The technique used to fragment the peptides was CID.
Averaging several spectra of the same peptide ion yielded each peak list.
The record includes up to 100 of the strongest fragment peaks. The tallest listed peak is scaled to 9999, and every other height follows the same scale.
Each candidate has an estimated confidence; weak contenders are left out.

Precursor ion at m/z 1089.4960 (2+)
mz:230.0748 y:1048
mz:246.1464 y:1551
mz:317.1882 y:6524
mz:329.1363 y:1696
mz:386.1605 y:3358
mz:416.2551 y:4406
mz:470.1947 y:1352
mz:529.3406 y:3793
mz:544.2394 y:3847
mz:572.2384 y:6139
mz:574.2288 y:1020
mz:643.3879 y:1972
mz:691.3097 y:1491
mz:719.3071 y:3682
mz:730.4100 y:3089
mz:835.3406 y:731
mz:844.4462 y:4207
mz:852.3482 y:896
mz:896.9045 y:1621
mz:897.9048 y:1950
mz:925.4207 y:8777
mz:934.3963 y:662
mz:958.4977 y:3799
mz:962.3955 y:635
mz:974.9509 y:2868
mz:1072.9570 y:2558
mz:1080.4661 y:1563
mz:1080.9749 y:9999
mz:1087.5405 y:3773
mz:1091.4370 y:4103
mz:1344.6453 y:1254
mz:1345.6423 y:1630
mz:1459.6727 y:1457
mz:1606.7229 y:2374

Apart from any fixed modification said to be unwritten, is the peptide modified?
None.

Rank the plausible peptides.
1) NDVGWFDQEENNSNLVAAR [confident]

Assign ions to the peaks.
y2 +AR: 246.1464
y3 +A: 317.1882
y4 +V: 416.2551
y5 +L: 529.3406
y6 +N: 643.3879
y7 +S: 730.4100
y8 +N: 844.4462
y9 +N: 958.4977
y10 +E: 1087.5405
y12 +QE: 1344.6453
y13 +D: 1459.6727
y14 +F: 1606.7229
y15²⁺ +W: 896.9045
y16²⁺ +G: 925.4207
y17²⁺ +V: 974.9509
b2 +ND: 230.0748
b3 +V: 329.1363
b4 +G: 386.1605
b5 +W: 572.2384
b6 +F: 719.3071
b8 +DQ: 962.3955
b9 +E: 1091.4370
a5: 544.2394
a6: 691.3097
a8: 934.3963
p-H2O²⁺: 1080.4661
p-NH3²⁺: 1080.9749
y12+i: 1345.6423

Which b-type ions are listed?
b2, b3, b4, b5, b6, b8 and b9.

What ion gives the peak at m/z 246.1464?
m/z 246.1464 corresponds to y2, i.e. the last 2 residues (AR), charge 1+.

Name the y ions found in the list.
y2, y3, y4, y5, y6, y7, y8, y9, y10, y12, y13, y14, y15, y16 and y17.

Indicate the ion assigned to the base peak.
The peak at m/z 1080.9749 comes from p-NH3²⁺, that is, the whole peptide after loss of ammonia.